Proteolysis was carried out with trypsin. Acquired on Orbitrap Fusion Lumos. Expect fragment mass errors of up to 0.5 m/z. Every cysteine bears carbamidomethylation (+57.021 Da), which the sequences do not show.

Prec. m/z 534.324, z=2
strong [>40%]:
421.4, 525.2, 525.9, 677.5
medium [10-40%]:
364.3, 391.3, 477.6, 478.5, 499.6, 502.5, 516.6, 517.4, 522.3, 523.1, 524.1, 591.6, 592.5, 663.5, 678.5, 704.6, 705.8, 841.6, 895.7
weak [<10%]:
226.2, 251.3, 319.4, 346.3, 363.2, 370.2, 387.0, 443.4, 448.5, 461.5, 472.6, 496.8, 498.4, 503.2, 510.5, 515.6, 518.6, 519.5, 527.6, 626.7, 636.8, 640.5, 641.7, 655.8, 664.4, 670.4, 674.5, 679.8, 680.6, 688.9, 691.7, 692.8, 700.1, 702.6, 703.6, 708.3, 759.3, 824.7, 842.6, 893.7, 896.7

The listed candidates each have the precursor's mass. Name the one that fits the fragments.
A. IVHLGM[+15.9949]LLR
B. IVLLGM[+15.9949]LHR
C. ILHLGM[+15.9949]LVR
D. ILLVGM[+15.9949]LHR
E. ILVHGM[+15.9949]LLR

The answer is C.

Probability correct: 95%
Ion assignments:
346.3,b_3-H2O
364.3,b_3
421.4,y_7 2+
477.6,b_4
516.6,b_5-H2O
525.2,parent-H2O 2+
591.6,y_5
592.5,y_5 iso1
663.5,b_6-H2O
704.6,y_6
705.8,y_6 iso1
824.7,y_7-NH3
841.6,y_7
842.6,y_7 iso1
893.7,b_8